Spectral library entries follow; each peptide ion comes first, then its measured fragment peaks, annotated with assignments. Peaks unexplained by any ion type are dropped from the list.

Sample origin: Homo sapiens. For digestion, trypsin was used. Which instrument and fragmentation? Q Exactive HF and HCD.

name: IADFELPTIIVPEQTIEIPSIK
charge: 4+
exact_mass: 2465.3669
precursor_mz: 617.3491
m_z: [120.081, 129.102, 130.086, 147.113, 157.133, 167.081, 181.097, 185.092, 185.129, 185.165, 187.144, 197.128, 199.108, 199.181, 213.160, 215.139, 227.102, 227.175, 235.108, 243.135, 260.198, 263.103, 277.118, 280.168, 294.182, 298.176, 300.155, 312.191, 334.140, 355.162, 390.204, 392.145, 425.276, 426.270, 444.281, 456.211, 463.181, 524.346, 557.371, 576.266, 668.386, 686.408, 689.353, 799.500, 869.437, 887.442, 900.533, 982.528, 1011.574, 1028.594, 1236.675, 1254.674]
y: [30, 12, 5, 14, 25, 7, 5, 12, 22, 7, 18, 6, 37, 6, 6, 21, 37, 5, 15, 10, 11, 7, 21, 11, 14, 7, 12, 16, 5, 40, 14, 19, 19, 12, 100, 7, 15, 6, 27, 26, 6, 50, 23, 22, 12, 6, 20, 6, 5, 5, 7, 12]
ann: ["imm(F)", "y1-18", "y1-17", "y1", "a2", "int. PS-18", "int. PT-18", "int. PS", "b2", "int. IV-28", "int. TI-28", "int. VP", "int. PT", "int. II-28", "int. IV", "int. TI", "int. PE", "int. II", "int. DF-28", "int. EL", "y2", "int. DF", "int. FE", "int. IPS-18", "int. LPT-18", "int. IPS", "b3", "int. LPT", "int. ADF", "int. PEQ", "int. FEL", "int. DFE", "int. LPTI", "y4-18", "y4", "int. PEQT", "int. ADFE", "int. PTIIV", "y5", "b5", "y6-18", "y6", "b6", "y7", "b8-18", "b8", "y8", "b9-18", "y9-17", "y9", "y11-18", "y11"]
How sure: 99%

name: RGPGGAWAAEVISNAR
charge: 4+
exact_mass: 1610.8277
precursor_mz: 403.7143
m_z: [143.082, 157.108, 158.093, 159.092, 173.092, 175.119, 183.113, 186.087, 197.103, 201.087, 201.123, 202.081, 214.130, 229.130, 230.129, 246.156, 258.123, 272.124, 273.121, 300.155, 329.159, 343.169, 360.199, 368.205, 397.230, 425.226, 429.221, 430.204, 447.231, 468.268, 496.263, 542.304, 543.289, 560.315, 654.347, 659.385, 682.340, 753.377, 788.421, 796.426, 824.415, 859.464, 925.463, 930.508, 953.460]
y: [11, 3, 12, 49, 4, 21, 3, 3, 4, 10, 3, 8, 4, 8, 5, 11, 6, 9, 3, 3, 3, 7, 14, 7, 11, 26, 3, 6, 100, 32, 31, 3, 3, 28, 5, 11, 15, 22, 4, 7, 17, 4, 14, 4, 33]
ann: ["int. AA", "y1-18", "y1-17", "imm(W)", "int. AE-28", "y1", "int. IS-18", "int. NA", "b2-17", "int. AE", "int. IS", "int. SN", "b2", "y2-17", "int. AW-28", "y2", "int. AW", "int. AAE", "int. SNA", "int. AEV", "int. AWA", "y3-17", "y3", "b4", "a5", "b5", "y4-18", "y4-17", "y4", "a6", "b6", "y5-18", "y5-17", "y5", "a7", "y6", "b7", "b8", "y7", "a9", "b9", "y8", "a10", "y9", "b10"]
How sure: 99%